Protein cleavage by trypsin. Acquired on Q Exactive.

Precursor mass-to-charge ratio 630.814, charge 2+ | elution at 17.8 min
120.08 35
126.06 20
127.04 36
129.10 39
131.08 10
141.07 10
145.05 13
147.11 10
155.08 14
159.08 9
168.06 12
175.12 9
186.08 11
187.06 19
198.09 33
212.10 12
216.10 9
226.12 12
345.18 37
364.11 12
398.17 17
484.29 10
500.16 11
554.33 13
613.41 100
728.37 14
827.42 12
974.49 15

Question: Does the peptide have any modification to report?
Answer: No modifications to list.

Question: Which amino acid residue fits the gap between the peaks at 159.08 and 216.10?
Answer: The residue mass of glycine (G) is 57.02, which matches the gap of 57.02.

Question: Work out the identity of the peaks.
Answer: {"147.11": "y1", "484.29": "y4", "728.37": "y6", "827.42": "y7", "974.49": "y8", "159.08": "b2", "216.10": "b3", "129.10": "y1-H2O", "141.07": "b2-H2O", "198.09": "b3-H2O", "131.08": "a2", "120.08": "imm F"}

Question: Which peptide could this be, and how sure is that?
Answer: GTGAFVDEHTVK 99%